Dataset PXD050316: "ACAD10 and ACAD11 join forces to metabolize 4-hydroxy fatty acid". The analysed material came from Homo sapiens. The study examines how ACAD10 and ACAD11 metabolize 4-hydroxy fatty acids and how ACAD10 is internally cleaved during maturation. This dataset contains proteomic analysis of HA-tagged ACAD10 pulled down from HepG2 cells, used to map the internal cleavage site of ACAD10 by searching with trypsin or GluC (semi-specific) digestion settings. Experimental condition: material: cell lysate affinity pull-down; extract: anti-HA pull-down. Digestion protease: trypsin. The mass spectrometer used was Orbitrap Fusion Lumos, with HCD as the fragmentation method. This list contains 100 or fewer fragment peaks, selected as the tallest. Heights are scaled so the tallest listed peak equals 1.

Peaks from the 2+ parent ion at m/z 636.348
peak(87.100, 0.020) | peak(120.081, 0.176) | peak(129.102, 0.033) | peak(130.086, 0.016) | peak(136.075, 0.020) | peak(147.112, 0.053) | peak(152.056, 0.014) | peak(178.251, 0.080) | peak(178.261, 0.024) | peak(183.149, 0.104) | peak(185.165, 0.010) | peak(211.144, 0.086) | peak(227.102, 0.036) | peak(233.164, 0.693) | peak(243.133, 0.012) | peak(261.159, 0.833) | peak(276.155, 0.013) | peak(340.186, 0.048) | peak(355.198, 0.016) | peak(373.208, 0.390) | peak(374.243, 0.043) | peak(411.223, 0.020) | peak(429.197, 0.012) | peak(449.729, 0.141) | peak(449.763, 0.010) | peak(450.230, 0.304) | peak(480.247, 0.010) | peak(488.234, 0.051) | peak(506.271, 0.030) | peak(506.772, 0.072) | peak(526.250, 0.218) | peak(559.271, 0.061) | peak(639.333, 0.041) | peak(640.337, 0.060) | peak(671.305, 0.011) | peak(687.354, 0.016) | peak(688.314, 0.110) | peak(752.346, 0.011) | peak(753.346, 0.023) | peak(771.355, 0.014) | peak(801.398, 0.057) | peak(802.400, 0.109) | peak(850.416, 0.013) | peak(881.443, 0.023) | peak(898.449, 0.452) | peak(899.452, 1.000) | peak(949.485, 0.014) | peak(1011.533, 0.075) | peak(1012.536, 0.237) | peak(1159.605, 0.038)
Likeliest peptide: LFLPLEADPEK
Assignment confidence: confident, 99%
Modified residues: none
Calculated mass: 1270.6809 Da
Bonds covered: 9 of 10
Cleavage: one end was not made by the enzyme
Stretches of unproven order: L1-F2
Peak identities: 261.159 = b(2) | 233.164 = a(2) | 898.449 = y(8) | 373.208 = y(3) | 526.250 = int PLEAD | 120.081 = Imm-F | 449.729 = y(8)++ | 688.314 = y(6) | 183.149 = int LP-CO | 211.144 = int LP | 1011.533 = y(9) | 559.271 = y(5) | 801.398 = y(7) | 147.112 = y(1) | 488.234 = y(4) | 340.186 = int PLE | 374.243 = b(3) | 227.102 = int PE | 129.102 = y(1)-H2O | 506.271 = y(9)++ | 411.223 = int PLEA | 355.198 = y(3)-H2O | 130.086 = y(1)-NH3 | 276.155 = y(2) | 243.133 = int LE | 429.197 = int LEAD